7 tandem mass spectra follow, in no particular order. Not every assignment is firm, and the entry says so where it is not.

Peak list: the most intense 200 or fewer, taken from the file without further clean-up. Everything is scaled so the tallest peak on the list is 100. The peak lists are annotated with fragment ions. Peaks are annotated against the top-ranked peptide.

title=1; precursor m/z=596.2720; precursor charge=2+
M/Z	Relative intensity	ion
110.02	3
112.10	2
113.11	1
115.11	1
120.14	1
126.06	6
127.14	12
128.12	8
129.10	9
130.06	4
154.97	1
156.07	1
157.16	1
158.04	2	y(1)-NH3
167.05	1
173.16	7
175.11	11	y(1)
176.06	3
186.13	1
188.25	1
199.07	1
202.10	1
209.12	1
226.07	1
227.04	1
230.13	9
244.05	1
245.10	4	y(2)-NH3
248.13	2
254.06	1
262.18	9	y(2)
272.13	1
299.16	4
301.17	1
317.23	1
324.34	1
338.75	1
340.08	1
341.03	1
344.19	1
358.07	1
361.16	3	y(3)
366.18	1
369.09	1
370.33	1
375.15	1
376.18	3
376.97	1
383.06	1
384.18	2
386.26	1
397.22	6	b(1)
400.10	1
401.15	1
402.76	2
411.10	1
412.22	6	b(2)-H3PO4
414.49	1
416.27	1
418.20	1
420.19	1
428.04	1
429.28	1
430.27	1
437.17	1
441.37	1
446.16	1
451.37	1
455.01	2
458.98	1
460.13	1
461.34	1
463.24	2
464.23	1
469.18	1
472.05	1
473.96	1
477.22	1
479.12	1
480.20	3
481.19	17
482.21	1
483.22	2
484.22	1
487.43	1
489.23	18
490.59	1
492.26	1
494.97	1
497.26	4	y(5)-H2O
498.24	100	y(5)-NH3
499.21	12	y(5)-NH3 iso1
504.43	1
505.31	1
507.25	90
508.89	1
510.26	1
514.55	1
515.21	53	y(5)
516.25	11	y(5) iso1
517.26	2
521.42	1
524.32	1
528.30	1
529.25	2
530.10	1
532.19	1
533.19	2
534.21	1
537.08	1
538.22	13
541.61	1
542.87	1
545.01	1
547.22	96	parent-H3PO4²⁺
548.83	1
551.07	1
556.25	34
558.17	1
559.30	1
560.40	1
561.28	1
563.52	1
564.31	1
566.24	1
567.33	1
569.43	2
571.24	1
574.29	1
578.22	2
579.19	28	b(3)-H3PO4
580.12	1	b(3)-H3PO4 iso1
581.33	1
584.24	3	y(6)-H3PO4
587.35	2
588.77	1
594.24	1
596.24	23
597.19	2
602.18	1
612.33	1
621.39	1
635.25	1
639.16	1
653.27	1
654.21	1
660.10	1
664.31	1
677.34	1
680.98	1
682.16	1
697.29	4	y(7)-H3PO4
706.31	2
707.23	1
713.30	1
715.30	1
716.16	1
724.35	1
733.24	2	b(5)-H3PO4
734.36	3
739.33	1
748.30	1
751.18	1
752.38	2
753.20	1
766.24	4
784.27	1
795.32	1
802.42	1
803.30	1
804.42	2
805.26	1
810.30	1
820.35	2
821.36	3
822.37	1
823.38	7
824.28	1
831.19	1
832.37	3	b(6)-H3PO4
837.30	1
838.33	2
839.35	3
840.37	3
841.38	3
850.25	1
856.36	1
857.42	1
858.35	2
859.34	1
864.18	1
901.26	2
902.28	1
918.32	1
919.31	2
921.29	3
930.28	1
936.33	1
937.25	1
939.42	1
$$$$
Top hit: [TMT6plex]-S[Phospho]LS[Phospho]PGVSR (0.99)
Modified residues: a TMT 6/10/11-plex tag on the N-terminus, phosphorylation on S1 and phosphorylation on S3
Calculated monoisotopic mass: 1190.5301 Da
Error: -0.5 ppm
Residues the ladder does not order: L2-S3, P4-G5

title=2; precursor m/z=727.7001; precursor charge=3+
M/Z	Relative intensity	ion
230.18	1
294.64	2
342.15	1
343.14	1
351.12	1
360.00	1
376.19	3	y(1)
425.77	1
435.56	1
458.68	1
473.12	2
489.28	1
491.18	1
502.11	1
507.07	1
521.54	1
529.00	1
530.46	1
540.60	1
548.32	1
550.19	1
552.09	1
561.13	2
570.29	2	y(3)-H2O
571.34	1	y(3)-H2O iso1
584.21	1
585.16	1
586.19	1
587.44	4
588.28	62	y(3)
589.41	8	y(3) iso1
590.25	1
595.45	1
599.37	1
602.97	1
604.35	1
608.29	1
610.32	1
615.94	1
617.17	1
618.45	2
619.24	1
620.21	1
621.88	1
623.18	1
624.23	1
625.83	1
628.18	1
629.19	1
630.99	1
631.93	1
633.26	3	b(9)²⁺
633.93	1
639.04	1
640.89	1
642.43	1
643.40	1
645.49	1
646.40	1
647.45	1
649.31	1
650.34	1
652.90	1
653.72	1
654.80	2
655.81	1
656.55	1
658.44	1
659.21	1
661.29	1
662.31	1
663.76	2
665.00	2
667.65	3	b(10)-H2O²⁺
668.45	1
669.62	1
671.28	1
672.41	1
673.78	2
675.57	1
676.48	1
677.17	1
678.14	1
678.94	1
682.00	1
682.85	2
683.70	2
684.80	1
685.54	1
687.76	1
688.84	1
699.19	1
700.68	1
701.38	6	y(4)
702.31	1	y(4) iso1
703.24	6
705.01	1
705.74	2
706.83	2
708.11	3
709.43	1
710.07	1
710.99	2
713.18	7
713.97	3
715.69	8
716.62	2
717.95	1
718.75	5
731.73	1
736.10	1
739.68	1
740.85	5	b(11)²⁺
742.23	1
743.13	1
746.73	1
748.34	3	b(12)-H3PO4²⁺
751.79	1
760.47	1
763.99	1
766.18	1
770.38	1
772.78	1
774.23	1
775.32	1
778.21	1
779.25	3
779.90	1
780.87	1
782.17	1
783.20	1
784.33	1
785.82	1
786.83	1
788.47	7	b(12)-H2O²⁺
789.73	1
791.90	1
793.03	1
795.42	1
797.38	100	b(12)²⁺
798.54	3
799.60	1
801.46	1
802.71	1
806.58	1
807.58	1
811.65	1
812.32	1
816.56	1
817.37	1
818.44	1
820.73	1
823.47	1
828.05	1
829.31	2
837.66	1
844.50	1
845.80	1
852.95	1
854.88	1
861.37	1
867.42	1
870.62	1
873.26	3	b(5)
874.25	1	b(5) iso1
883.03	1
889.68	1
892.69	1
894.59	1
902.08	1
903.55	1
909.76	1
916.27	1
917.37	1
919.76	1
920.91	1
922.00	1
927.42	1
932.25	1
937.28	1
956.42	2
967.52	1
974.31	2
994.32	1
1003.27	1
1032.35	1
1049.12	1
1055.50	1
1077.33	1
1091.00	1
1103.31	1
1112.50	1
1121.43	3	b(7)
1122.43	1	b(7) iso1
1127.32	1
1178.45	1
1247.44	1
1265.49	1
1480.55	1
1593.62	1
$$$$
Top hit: [TMT6plex]-ISS[Phospho]FETFGSSQLPDK[TMT6plex] (0.50); or [TMT6plex]-IS[Phospho]SFETFGSSQLPDK[TMT6plex] (0.45)
The fragments leave the site open.

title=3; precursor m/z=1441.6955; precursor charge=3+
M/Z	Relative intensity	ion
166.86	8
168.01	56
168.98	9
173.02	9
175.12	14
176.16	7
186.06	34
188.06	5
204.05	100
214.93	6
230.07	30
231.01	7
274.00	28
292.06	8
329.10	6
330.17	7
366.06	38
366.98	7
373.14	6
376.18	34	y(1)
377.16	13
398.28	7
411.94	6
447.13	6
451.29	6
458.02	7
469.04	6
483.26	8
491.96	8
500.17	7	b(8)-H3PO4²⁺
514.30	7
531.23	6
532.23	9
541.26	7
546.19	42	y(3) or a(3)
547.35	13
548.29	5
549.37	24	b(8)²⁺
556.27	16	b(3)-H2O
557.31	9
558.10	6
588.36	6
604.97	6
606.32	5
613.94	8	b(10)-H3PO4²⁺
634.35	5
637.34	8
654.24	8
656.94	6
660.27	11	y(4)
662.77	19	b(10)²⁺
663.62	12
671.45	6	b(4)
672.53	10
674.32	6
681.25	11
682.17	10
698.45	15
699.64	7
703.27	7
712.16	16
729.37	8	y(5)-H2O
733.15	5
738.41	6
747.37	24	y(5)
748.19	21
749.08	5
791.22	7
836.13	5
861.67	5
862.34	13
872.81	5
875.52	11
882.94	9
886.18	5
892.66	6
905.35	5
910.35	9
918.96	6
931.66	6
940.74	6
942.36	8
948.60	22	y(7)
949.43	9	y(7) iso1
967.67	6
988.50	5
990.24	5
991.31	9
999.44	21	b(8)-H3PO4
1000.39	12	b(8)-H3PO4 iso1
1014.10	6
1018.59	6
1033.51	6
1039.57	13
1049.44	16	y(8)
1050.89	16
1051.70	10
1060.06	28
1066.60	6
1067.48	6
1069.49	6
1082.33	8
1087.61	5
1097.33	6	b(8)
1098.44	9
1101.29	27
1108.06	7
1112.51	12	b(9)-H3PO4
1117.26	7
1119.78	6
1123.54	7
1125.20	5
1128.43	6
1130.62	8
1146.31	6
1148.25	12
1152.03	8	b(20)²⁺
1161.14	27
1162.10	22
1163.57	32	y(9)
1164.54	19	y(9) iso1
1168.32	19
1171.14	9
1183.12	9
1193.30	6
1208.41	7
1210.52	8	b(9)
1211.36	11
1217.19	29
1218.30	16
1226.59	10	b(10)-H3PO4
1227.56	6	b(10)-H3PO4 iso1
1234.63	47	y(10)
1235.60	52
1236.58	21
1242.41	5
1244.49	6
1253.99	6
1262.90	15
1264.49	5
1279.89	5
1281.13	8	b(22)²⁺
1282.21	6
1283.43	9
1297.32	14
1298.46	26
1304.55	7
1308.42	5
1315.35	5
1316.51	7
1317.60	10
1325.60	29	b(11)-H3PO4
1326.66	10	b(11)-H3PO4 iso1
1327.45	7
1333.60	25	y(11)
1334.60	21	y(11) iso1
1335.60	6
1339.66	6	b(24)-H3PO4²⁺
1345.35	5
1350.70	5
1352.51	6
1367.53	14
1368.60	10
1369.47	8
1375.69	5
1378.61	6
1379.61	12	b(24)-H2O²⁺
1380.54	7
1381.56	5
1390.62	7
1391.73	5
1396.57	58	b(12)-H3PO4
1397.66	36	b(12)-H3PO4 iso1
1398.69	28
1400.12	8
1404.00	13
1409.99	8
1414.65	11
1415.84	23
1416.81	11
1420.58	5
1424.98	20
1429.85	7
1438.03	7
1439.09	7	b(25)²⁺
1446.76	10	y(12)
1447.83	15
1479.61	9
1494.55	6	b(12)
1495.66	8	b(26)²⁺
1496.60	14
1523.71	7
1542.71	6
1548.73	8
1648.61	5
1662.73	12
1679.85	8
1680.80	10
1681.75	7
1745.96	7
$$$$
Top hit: [TMT6plex]-STRPGSS[Phospho]DINVAPGEQGPDQEETNTLVANTSNSNGLK[TMT6plex] (0.40); or [TMT6plex]-STRPGS[Phospho]SDINVAPGEQGPDQEETNTLVANTSNSNGLK[TMT6plex] (0.30); or [TMT6plex]-S[Phospho]TRPGSSDINVAPGEQGPDQEETNTLVANTSNSNGLK[TMT6plex] (0.15); or [TMT6plex]-ST[Phospho]RPGSSDINVAPGEQGPDQEETNTLVANTSNSNGLK[TMT6plex] (0.10)
The fragments leave the site open.

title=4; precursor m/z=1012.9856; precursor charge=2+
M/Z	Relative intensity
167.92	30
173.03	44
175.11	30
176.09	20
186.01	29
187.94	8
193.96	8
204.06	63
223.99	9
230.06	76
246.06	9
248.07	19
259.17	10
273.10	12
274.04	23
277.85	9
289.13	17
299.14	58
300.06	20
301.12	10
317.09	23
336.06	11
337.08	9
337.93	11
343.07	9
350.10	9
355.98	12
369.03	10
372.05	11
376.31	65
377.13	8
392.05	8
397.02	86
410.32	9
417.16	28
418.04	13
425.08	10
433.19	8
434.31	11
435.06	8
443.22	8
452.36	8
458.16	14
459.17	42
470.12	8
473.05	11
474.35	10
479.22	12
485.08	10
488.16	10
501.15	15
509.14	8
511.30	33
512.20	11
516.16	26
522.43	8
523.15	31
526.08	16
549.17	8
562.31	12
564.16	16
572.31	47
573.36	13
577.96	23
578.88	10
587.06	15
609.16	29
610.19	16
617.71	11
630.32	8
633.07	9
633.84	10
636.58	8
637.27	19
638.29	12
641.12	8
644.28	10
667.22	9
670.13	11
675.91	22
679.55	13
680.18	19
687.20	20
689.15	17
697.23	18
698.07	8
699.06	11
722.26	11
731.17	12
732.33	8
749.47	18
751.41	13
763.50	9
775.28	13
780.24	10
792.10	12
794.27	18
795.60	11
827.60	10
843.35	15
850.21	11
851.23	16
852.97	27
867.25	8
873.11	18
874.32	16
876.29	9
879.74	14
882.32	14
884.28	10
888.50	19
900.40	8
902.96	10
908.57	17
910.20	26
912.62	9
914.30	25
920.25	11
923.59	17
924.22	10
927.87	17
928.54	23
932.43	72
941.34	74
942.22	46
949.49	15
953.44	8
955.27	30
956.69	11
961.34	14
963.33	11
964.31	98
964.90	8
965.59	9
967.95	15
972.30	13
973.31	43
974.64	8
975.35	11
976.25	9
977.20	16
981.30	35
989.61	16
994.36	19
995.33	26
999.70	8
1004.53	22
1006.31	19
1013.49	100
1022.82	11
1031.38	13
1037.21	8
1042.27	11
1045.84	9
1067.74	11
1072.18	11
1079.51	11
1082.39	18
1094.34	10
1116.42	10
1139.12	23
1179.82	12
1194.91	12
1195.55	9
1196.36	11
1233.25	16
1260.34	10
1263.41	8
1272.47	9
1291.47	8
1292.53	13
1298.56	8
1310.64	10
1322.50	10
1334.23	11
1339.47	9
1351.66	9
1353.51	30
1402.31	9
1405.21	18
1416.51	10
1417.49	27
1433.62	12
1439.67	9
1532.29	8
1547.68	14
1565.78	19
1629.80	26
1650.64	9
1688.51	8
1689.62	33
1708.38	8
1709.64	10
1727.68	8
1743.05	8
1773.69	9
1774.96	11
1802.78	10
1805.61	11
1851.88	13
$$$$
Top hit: unidentified

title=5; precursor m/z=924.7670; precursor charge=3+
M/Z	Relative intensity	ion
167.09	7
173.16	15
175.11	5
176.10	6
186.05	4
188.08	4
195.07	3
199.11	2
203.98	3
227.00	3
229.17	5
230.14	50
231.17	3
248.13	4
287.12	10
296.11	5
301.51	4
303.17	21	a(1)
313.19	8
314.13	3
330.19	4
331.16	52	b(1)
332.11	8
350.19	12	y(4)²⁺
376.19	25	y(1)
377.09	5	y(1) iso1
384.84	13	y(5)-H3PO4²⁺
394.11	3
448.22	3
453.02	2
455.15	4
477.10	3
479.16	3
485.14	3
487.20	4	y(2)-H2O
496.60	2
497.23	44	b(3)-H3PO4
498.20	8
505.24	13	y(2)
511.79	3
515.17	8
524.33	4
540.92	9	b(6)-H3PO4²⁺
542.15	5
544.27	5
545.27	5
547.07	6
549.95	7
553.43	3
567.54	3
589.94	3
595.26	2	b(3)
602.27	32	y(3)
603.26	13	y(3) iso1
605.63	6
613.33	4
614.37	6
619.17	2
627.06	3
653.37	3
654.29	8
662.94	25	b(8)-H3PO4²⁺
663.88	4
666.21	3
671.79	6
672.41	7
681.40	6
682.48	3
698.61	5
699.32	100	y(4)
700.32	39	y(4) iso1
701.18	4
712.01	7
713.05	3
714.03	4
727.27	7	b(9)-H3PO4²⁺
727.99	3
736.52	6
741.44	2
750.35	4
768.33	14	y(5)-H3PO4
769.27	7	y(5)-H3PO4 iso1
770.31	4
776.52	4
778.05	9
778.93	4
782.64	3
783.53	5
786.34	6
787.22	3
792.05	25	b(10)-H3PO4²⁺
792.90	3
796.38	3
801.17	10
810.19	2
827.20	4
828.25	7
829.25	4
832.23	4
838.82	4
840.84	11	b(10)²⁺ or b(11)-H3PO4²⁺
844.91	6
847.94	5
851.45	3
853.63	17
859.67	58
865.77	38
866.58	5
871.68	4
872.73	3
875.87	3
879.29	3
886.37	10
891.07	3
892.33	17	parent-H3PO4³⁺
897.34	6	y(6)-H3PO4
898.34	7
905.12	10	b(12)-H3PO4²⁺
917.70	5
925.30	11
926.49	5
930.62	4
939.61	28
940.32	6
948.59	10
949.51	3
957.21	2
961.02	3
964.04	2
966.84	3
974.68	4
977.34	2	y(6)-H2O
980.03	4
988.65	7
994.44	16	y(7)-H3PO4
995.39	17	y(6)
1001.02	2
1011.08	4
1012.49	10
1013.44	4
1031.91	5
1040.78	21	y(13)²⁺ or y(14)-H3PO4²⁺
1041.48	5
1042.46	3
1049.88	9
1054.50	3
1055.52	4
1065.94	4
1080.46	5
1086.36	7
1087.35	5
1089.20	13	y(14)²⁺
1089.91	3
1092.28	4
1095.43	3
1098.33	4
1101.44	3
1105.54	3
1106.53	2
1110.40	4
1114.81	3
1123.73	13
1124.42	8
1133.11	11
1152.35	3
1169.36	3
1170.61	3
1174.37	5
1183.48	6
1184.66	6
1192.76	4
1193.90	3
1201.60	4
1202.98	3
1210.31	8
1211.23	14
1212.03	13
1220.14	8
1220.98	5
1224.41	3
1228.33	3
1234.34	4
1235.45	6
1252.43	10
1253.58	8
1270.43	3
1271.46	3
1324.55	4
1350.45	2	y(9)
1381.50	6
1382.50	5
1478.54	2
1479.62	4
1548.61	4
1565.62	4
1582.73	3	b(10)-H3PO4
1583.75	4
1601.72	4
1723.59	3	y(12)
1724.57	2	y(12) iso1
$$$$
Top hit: [TMT6plex]-TPS[Phospho]PK[TMT6plex]EEDEEPES[Phospho]PPEK[TMT6plex] (0.98)
Modified residues: a TMT 6/10/11-plex tag on the N-terminus, phosphorylation on S3, a TMT 6/10/11-plex tag on K5, phosphorylation on S13 and a TMT 6/10/11-plex tag on K17
Calculated monoisotopic mass: 2771.2800 Da
Error: -0.3 ppm
Residues the ladder does not order: P2-S3, P4-K5, E6-D8, E9-P11, E12-S13

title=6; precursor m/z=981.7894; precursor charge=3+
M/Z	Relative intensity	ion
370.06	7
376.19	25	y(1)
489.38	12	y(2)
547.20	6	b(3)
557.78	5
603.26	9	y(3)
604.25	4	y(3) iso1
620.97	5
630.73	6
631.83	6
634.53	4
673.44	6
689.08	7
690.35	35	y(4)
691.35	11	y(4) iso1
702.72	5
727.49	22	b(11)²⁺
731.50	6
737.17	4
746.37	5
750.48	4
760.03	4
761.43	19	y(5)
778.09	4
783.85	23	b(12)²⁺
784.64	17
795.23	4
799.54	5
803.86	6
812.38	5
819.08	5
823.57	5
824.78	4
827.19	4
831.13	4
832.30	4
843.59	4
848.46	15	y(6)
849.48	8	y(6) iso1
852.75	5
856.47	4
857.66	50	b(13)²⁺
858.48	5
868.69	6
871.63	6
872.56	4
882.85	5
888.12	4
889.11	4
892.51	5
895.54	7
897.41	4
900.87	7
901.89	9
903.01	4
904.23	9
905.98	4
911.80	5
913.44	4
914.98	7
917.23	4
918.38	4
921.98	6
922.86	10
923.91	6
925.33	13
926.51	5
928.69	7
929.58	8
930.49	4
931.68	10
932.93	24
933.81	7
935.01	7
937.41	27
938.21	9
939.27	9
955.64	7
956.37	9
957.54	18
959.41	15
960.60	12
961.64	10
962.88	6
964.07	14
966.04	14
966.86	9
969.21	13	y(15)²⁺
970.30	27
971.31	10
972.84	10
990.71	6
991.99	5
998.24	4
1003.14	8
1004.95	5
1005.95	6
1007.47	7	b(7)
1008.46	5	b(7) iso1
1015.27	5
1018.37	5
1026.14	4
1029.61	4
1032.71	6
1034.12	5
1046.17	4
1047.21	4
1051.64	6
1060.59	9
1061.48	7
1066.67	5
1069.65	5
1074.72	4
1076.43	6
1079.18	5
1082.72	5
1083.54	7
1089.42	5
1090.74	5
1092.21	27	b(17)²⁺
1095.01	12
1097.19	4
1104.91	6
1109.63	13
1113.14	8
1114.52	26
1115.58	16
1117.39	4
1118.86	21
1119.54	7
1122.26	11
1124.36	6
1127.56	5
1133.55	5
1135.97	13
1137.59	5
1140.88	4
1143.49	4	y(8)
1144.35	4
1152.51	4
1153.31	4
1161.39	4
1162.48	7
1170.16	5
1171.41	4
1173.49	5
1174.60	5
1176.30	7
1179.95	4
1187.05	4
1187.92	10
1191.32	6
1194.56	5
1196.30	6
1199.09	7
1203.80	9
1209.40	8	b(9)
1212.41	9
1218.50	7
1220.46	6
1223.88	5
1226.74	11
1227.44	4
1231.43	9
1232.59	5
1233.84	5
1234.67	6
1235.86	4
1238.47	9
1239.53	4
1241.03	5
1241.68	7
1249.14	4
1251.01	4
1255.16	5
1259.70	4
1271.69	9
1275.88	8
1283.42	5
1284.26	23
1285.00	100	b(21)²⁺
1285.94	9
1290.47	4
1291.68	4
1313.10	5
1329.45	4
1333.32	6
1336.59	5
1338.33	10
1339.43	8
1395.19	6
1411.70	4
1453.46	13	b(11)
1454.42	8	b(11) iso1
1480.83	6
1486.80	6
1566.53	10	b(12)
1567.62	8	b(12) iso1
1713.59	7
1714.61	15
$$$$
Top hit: [TMT6plex]-GLFSDEEDSEDLFSS[Phospho]QSASNLK[TMT6plex] (0.80); or [TMT6plex]-GLFSDEEDSEDLFS[Phospho]SQSASNLK[TMT6plex] (0.15)
The fragments leave the site open.

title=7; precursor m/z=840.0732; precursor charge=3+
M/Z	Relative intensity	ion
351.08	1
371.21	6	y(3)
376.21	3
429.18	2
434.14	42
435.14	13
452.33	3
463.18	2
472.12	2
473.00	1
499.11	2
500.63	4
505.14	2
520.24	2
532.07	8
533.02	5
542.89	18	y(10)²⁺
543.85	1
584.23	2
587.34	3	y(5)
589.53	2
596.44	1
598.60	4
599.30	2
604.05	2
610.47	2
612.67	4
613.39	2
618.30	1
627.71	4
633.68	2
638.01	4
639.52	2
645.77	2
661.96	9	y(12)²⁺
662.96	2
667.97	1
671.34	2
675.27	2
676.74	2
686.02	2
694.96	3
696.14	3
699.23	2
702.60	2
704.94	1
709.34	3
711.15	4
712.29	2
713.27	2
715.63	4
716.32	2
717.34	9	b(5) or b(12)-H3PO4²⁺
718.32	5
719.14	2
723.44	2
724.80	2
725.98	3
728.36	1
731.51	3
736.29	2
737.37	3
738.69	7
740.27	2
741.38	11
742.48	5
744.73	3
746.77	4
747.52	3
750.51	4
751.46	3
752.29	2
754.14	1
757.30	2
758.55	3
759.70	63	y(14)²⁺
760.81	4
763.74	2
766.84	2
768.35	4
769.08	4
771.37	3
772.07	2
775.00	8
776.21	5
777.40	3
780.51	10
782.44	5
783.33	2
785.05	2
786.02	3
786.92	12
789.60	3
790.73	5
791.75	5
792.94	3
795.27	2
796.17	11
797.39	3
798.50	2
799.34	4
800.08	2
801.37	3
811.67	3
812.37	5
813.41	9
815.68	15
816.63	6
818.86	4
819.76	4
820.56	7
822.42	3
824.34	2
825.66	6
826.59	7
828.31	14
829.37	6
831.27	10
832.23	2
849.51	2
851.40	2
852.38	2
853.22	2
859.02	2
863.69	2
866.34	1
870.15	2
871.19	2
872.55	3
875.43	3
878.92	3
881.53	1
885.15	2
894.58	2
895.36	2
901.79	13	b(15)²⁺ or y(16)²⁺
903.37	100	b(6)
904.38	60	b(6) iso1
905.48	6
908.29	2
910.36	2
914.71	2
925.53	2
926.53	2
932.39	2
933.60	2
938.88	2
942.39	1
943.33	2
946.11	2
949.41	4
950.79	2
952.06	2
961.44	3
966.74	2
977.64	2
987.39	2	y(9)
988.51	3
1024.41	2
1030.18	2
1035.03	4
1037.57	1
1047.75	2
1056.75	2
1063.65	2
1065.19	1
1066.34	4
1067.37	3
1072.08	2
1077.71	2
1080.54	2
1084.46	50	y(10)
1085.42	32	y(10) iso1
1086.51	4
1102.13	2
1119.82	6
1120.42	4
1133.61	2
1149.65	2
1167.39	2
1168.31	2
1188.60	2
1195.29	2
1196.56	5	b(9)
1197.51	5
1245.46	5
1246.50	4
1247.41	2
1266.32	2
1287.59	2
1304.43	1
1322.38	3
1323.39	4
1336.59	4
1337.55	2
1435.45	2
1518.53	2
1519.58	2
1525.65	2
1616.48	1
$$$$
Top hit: [TMT6plex]-ISSEAWPPVGT[Phospho]PPSSESEPVR (0.90)
Modified residues: a TMT 6/10/11-plex tag on the N-terminus and phosphorylation on T11
Calculated monoisotopic mass: 2517.1991 Da
Error: -0.5 ppm
Residues the ladder does not order: I1-W6, P8-V9, G10-T11, P13-E16, S17-E18, P19-R21

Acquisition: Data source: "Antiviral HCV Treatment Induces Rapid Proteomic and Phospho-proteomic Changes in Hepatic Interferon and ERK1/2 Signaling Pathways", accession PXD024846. Sample species: Homo sapiens. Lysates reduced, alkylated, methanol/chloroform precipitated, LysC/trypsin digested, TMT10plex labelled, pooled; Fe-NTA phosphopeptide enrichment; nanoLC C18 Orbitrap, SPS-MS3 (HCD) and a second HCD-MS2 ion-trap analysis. Data were collected on Orbitrap Fusion. Fragment m/z values are accurate only to about 0.5.